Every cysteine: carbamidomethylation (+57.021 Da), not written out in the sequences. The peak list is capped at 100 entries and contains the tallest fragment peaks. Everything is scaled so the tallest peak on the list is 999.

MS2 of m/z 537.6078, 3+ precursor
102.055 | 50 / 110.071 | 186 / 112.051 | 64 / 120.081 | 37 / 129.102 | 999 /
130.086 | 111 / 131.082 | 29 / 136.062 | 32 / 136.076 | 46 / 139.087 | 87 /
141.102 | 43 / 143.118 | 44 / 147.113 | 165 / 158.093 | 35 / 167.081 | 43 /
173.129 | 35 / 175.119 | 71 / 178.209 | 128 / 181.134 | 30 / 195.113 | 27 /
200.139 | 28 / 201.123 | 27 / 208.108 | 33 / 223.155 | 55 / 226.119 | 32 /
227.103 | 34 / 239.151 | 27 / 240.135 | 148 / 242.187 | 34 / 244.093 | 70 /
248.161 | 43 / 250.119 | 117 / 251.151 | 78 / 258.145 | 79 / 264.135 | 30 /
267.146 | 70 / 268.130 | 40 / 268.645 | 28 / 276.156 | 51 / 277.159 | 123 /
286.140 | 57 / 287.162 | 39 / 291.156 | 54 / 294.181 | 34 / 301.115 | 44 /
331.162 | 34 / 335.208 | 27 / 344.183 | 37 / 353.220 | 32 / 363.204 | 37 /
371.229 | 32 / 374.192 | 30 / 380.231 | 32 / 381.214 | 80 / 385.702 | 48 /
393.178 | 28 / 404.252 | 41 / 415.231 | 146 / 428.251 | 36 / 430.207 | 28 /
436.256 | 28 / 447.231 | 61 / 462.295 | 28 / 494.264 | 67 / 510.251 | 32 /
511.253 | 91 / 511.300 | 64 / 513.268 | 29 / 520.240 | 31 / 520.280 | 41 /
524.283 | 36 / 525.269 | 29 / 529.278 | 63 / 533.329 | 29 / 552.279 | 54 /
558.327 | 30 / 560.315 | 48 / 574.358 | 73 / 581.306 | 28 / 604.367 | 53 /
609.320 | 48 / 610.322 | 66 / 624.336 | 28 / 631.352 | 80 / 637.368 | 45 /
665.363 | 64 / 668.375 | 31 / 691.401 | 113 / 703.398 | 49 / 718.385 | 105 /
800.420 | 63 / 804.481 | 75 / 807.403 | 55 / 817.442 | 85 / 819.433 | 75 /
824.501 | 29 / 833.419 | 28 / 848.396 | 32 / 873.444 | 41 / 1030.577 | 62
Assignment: none found

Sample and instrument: Source organism: Borreliella burgdorferi. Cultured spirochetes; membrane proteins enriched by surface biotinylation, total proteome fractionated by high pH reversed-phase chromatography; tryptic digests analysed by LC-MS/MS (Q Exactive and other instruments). Sample details: run type: fraction series; strain: B31-5A4; extract: total proteome, high pH reversed-phase fractionation; fraction: fraction 1.